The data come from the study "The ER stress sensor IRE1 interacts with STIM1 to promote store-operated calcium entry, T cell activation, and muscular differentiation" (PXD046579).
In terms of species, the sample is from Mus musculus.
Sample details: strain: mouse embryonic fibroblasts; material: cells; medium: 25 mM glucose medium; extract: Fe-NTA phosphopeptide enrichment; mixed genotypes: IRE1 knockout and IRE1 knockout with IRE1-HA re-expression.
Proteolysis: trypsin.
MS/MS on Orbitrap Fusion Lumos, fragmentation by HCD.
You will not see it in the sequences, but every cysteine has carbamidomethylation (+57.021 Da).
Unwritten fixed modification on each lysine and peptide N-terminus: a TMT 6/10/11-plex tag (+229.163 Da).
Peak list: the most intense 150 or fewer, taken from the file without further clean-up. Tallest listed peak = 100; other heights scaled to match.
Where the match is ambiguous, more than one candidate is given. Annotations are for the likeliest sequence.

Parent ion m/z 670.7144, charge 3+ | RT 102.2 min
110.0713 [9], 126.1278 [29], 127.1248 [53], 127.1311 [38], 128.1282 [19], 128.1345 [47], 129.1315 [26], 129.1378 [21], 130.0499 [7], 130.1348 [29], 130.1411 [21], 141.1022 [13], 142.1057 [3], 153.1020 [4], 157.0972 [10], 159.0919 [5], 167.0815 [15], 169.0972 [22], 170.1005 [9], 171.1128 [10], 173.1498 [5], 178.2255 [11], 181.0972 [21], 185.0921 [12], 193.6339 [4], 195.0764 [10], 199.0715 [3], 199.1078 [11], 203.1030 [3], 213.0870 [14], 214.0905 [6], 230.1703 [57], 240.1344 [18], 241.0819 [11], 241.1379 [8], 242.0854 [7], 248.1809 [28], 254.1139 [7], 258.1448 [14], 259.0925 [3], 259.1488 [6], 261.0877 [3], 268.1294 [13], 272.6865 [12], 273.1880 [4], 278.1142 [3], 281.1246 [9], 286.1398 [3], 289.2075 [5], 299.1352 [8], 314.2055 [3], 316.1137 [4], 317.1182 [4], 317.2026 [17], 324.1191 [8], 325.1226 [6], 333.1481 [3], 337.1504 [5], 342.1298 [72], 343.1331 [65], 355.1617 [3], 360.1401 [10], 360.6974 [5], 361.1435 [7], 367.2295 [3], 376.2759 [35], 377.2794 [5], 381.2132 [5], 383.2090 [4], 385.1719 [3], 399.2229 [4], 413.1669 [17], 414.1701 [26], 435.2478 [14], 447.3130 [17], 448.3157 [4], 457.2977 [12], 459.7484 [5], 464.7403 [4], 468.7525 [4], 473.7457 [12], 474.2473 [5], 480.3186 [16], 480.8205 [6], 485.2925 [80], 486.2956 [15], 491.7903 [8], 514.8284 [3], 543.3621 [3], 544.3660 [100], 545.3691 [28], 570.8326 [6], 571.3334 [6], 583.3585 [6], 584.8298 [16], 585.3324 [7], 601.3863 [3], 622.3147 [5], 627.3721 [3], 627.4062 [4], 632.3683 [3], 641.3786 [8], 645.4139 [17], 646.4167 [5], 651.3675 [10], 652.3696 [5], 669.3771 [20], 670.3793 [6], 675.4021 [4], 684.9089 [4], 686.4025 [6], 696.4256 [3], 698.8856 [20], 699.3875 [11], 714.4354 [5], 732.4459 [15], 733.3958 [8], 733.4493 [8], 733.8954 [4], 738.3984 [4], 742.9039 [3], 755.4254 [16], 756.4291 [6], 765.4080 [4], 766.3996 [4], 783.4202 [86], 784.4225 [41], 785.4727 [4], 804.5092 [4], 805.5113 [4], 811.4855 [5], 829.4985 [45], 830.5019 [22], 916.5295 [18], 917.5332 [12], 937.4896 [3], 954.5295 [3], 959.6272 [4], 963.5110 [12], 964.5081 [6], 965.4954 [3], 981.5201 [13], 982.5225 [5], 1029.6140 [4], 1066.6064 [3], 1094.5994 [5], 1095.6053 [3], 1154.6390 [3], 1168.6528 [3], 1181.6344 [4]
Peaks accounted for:
376.2759,y1 +K
447.3130,y2 +A
544.3660,y3 +P
272.6865,y3²⁺
645.4139,y4 +T
732.4459,y5 +S
829.4985,y6 +P
916.5295,y7 +S
1029.6140,y8 +L
317.2026,b1 +S
485.2925,b3 +PA
783.4202,b6 +PSN
981.5201,b8 +PT
1094.5994,b9 +L
1181.6344,b10 +S
627.4062,y4-H2O
314.2055,y4-H2O²⁺
714.4354,y5-H2O
811.4855,y6-H2O
651.3675,b5-H2O
765.4080,b6-H2O
766.3996,b6-NH3
963.5110,b8-H2O
289.2075,a1
457.2977,a3
755.4254,a6
1066.6064,a9
141.1022,int(PA-CO)
157.0972,int(PS-CO)
167.0815,int(PS-H2O)
169.0972,int(PA)
171.1128,int(PT-CO)
181.0972,int(PT-H2O)
185.0921,int(PS)
199.1078,int(PT)
268.1294,int(PST-H2O)
281.1246,int(PSN-H2O)
286.1398,int(PST)
299.1352,int(PSN)
399.2229,int(PTLS)
230.1703,whole tag
126.1278,reporter
127.1248,reporter
127.1311,reporter
128.1282,reporter
128.1345,reporter
129.1315,reporter
129.1378,reporter
130.1348,reporter
130.1411,reporter
142.1057,int(PA-CO)+i
273.1880,y3²⁺+i
377.2794,y1+i
448.3157,y2+i
486.2956,b3+i
545.3691,y3+i
646.4167,y4+i
652.3696,b5-H2O+i
733.4493,y5+i
756.4291,a6+i
784.4225,b6+i
830.5019,y6+i
917.5332,y7+i
964.5081,b8-H2O+i
982.5225,b8+i
1095.6053,b9+i
Match: SPAPSNPTLSPSTPAK
Assignment confidence: 99%
Mods: only the fixed ones | Chemical formula: C83[13C]8H150N20[15N]2O28 | Share of listed intensity explained: 63% | Bond coverage: 11 of 15 | Organism: Mus musculus | Measured neutral mass: 2009.121 Da | Residues the ladder does not order: P2-A3, P4-N6, P7-T8